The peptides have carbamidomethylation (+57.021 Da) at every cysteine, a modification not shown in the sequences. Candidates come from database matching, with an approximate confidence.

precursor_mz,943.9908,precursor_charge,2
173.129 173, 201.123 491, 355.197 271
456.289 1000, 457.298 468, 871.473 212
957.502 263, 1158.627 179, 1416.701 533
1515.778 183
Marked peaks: 456.289 (y4) | 957.502 (y9) | 201.123 (b2 +SL) | 355.197 (b4-H2O) | 173.129 (a2)
Hits:
  SLATVEESLSAIDDPLAR	0.60
Measured neutral mass: 1885.967 Da

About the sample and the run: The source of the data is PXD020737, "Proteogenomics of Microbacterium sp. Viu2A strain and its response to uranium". The sample was sourced from Microbacterium sp. Experimental condition: strain: Viu2A. Protease for the digest: trypsin. The instrument used was Q Exactive HF.